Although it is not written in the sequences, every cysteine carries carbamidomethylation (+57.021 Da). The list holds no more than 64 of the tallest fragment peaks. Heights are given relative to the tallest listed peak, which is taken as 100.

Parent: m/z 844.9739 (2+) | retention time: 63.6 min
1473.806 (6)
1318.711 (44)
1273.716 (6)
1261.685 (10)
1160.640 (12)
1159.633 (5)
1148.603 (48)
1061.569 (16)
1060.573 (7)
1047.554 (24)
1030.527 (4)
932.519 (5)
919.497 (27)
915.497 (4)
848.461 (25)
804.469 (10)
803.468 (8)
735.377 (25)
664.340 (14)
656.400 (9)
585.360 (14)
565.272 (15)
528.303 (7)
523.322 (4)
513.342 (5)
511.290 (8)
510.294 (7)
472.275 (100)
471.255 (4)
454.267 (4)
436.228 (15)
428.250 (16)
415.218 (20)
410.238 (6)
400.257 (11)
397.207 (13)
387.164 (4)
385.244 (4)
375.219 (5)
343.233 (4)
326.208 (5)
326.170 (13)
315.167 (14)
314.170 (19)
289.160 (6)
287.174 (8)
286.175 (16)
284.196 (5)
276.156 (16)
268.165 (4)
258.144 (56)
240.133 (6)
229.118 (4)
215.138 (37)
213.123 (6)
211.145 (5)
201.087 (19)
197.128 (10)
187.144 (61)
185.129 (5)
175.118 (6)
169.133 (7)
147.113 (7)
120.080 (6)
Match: SGLIGLTQALAVEFGGR (0.99)
Modifications: none
Chemical formula: C75H125N21O23
Calculated monoisotopic mass: 1687.9257 Da
Explained intensity: 41%
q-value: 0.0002
Neutral mass: 1687.933 Da
Order not fixed by the main ion series: S1-L3
Annotation:
mz,ion
120.080,Imm-F
175.118,y1
240.133,b3-H2O
258.144,b3
284.196,GLI internal
289.160,y3
385.244,IGLT internal
400.257,a5
410.238,b5-H2O
428.250,b5
436.228,y4
523.322,b6-H2O
565.272,y5
664.340,y6
735.377,y7
848.461,y8
919.497,y9
1030.527,y10-NH3
1047.554,y10
1148.603,y11
1261.685,y12
1318.711,y13

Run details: The proteins underwent trypsin digestion. Precursors were fragmented using HCD; instrument: Q Exactive.